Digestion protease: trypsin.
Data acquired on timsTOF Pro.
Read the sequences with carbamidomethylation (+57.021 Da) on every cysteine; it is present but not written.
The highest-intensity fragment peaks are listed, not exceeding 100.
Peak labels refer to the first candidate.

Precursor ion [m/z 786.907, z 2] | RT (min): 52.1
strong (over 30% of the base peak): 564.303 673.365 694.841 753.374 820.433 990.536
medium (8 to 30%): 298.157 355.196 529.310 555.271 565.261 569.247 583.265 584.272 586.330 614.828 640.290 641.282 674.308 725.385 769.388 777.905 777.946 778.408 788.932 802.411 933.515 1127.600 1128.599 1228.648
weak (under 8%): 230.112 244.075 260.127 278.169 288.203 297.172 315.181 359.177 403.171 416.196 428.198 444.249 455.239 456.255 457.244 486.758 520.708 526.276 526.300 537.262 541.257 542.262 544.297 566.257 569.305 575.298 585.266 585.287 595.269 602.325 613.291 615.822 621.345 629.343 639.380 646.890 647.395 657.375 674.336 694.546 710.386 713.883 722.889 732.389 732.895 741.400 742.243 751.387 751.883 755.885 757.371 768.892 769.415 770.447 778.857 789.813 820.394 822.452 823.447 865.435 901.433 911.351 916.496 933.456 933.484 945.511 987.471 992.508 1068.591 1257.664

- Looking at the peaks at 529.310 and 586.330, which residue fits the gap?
  Peak-to-peak difference 57.020; matches glycine (G), residue mass 57.021.

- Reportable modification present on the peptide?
  No, none to report.

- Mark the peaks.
  529.310 [y5], 586.330 [y6], 673.365 [y7], 820.433 [y8], 933.515 [y9], 990.536 [y10], 1127.600 [y11], 564.303 [y11 2+], 1228.648 [y12], 614.828 [y12 2+], 694.841 [y13 2+], 751.387 [y14 2+], 583.265 [b5], 640.290 [b6], 753.374 [b7], 987.471 [b9], 569.305 [y6-NH3], 916.496 [y9-NH3], 428.198 [b4-H2O], 565.261 [b5-H2O], 555.271 [a5], 777.905 [p-H2O 2+], 355.196 [internal PAVS], 455.239 [internal HGIF], 751.883 [y14 2+ isotope], 778.408 [p-H2O 2+ isotope], 1128.599 [y11 isotope]

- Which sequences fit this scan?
  AICTHGIFSGPAVSR
Confidence: very high

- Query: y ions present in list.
  y5, y6, y7, y8, y9, y10, y11, y12, y13 and y14.

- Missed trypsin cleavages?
  None present.